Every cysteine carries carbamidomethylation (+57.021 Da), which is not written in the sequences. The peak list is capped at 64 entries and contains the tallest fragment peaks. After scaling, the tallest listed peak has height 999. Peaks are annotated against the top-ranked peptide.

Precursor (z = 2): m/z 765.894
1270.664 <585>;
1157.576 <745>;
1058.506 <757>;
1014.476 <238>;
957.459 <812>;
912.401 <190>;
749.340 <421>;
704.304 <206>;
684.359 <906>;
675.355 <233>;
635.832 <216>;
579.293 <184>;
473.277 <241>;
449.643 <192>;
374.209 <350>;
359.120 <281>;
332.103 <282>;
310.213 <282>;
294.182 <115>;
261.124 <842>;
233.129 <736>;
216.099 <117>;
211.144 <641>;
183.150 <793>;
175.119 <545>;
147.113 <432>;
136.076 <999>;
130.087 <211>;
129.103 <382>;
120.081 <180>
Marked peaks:
y1+ 147.113
y7+ 704.304
y9+ 957.459
y10+ 1058.506
y11+ 1157.576
y11++ 579.293
y12+ 1270.664
y12++ 635.832
y13++ 684.359
b2+ 261.124
b3+ 374.209
b4+ 473.277
y1-H2O+ 129.103
y1-NH3+ 130.087
y13-H2O++ 675.355
a2+ 233.129
int. PI-CO 183.150
int. PI 211.144
int. PIV 310.213
imm Y 136.076
Candidates:
#1 YPIVTPRPACGGDK: near certain
Calculated mass: 1529.7660 Da | Intensity explained: 80% | Protein: Aggrecan core protein (ACAN, F7C3C6) | Species: Equus caballus | Residues whose order the peaks leave open: P6-R7, P8-D13

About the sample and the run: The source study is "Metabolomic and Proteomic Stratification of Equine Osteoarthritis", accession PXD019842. The sample derives from Equus caballus. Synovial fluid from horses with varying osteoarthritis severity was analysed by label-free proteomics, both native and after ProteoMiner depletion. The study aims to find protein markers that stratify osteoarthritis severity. Digestion: trypsin. These spectra were measured on Q Exactive.